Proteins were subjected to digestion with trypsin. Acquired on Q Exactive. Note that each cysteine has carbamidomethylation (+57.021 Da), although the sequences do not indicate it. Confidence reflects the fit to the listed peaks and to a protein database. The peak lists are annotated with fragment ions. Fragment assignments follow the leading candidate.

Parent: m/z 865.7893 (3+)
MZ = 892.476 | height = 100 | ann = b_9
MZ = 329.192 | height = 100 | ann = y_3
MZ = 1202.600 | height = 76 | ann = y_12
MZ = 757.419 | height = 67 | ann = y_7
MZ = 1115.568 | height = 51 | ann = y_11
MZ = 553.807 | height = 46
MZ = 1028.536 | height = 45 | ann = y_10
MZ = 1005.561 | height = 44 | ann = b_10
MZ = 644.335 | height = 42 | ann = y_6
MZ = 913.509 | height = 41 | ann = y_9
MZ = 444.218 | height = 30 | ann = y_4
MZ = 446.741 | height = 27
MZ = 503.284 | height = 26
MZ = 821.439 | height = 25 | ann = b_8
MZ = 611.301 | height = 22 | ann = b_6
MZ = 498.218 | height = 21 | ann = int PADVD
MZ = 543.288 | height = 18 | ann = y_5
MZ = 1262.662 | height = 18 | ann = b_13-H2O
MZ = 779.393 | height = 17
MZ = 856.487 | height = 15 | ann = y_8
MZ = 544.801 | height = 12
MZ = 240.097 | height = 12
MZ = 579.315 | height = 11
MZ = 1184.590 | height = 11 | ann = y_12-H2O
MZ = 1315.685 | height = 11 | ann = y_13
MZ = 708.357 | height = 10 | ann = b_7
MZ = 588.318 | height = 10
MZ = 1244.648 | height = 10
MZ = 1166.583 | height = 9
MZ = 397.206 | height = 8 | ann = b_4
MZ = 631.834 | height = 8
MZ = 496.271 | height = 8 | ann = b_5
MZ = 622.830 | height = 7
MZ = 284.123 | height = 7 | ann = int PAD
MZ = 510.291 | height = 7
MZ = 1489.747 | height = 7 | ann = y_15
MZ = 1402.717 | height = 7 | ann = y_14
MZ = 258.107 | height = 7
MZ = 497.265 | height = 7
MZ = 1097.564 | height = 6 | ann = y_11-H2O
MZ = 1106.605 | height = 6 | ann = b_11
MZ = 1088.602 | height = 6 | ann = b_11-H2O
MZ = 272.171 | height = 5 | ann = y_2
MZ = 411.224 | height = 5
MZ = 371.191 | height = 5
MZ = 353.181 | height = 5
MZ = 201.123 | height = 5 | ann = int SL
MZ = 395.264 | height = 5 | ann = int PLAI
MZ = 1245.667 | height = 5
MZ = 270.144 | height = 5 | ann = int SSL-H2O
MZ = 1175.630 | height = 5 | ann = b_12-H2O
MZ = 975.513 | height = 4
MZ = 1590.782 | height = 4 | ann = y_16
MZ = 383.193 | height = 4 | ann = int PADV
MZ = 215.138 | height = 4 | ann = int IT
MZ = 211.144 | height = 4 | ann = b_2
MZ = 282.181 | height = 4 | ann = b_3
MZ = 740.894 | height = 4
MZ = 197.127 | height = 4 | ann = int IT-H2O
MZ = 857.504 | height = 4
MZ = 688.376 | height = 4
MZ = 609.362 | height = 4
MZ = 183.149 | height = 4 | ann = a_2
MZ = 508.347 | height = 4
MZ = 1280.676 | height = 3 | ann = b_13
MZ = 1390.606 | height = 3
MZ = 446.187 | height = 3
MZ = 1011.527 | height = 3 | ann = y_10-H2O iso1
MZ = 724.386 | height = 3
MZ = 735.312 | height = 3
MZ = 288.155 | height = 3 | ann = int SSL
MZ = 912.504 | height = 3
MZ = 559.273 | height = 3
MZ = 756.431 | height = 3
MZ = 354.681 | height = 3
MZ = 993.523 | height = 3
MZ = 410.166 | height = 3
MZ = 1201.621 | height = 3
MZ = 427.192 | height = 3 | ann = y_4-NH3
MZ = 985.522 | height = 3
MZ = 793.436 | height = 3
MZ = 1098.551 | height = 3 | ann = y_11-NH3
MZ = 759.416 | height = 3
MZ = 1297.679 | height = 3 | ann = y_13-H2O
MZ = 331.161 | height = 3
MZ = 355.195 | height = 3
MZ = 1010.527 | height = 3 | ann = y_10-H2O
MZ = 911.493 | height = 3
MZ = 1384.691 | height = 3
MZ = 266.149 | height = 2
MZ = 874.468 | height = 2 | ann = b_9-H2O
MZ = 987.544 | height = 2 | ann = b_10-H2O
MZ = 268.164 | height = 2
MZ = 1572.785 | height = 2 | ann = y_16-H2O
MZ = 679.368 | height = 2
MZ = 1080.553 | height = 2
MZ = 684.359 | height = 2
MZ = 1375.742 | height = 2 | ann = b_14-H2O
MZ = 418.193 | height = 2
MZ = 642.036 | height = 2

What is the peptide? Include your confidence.
IPADVDPLAITSSLSSDGVLTVN(+0.98)GPR (high, 95%)

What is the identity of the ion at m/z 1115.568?
Peak m/z 1115.568 -> y_11: the last 11 residues (SDGVLTVNGPR), charge 1+.

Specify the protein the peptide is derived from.
Alpha-crystallin B chain (CRYAB, A0A8C0Q8G4), residues 124 to 149.

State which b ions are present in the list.
b2, b3, b4, b5, b6, b7, b8, b9, b10, b11 and b13.